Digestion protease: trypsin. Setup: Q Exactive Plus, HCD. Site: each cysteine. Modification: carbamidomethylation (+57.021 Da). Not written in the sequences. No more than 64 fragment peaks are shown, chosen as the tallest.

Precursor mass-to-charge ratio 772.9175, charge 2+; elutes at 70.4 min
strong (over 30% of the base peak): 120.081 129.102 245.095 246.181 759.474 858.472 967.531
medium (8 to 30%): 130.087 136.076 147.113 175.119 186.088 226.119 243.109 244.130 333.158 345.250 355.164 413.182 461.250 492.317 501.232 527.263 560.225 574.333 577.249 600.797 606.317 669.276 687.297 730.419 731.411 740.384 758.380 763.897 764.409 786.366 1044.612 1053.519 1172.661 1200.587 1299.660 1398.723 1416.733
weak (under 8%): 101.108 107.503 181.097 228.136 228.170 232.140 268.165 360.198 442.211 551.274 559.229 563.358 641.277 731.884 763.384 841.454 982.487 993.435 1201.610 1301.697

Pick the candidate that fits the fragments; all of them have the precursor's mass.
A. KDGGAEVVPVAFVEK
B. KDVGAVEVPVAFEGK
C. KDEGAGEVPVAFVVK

KDEGAGEVPVAFVVK, labeled C. The number of matched b and y ions is 5 for A, 6 for B and 22 for C.

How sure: 99%
Interpreted peaks: 101.108 [a1], 120.081 [immonium F], 129.102 [y1-18], 130.087 [y1-17], 147.113 [y1], 186.088 [int GAG], 226.119 [b2-18], 228.170 [y2-18], 244.130 [b2], 246.181 [y2], 268.165 [int PVA], 345.250 [y3], 355.164 [b3-18], 442.211 [b9^2], 492.317 [y4], 501.232 [b5], 527.263 [b11^2], 563.358 [y5], 600.797 [b12^2], 669.276 [b7-18], 687.297 [b7], 759.474 [y7], 764.409 [prec-17^2], 786.366 [b8], 982.487 [b10], 1044.612 [y10], 1053.519 [b11], 1172.661 [y12], 1200.587 [b12], 1299.660 [b13], 1301.697 [y13], 1398.723 [b14], 1416.733 [y14]